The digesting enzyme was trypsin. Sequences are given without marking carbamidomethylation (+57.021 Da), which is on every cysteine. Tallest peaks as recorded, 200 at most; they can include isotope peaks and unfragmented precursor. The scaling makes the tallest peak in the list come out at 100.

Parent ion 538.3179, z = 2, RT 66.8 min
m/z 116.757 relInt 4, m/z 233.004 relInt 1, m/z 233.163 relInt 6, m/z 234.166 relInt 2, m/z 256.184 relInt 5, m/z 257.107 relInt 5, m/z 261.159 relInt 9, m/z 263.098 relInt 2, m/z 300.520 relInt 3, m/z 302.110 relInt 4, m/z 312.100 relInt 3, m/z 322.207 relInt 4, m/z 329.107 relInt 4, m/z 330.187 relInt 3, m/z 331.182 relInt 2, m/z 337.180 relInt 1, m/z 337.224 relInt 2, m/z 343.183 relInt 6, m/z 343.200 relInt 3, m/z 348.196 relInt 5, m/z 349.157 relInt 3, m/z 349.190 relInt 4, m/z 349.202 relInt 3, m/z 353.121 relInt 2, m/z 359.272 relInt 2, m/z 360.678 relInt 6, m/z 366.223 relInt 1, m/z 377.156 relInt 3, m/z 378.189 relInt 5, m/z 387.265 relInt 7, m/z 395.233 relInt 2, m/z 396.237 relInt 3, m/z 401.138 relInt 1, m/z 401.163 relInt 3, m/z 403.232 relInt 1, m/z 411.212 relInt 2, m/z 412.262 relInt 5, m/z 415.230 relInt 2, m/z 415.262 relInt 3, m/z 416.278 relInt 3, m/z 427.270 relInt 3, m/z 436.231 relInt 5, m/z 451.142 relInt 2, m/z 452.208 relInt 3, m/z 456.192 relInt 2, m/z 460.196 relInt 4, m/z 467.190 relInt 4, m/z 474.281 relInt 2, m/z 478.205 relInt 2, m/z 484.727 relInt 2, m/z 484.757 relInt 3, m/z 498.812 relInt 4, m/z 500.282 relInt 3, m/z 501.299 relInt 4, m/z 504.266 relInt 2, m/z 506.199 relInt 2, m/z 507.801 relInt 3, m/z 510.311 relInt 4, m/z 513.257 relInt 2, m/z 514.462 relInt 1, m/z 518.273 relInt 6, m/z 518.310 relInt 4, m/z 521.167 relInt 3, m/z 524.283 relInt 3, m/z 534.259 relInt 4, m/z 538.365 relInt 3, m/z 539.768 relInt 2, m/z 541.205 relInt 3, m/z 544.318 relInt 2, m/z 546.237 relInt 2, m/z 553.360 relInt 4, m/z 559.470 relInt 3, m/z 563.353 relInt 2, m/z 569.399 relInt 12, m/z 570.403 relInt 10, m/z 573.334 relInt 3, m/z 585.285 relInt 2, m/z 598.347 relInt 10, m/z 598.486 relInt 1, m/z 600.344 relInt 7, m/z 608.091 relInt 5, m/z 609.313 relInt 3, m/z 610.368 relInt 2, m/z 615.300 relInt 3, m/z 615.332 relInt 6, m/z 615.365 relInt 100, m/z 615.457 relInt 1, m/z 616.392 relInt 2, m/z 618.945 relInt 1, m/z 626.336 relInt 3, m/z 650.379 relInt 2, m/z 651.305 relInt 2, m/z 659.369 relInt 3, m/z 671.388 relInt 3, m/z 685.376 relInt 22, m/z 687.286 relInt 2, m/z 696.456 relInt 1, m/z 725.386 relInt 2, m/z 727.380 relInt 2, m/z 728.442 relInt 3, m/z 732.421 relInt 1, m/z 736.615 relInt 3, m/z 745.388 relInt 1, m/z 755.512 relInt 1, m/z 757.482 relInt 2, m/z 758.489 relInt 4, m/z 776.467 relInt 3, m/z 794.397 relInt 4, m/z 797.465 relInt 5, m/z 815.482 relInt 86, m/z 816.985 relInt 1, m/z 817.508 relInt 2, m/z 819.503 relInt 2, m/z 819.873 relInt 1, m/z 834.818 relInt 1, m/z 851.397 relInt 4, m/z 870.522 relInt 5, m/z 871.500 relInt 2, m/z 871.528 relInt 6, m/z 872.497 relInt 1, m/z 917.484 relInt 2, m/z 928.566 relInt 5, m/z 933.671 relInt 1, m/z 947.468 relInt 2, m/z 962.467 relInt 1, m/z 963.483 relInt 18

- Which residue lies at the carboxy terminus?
  Arginine [R].

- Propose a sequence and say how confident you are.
  FLSLPMLVR (confident)

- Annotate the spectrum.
  233.163  a2
234.166  a2 13C
261.159  b2
330.187  b3-18
348.196  b3
387.265  y3
518.310  y4
598.347  y5-17
615.365  y5
728.442  y6
797.465  y7-18
815.482  y7
928.566  y8

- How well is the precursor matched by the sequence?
  Computed m/z 538.3203, giving -4.4 ppm error.

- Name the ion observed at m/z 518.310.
  What appears at m/z 518.310 is y4, namely the last 4 residues (MLVR), charge 1+.

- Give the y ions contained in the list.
  y3, y4, y5, y6, y7 and y8.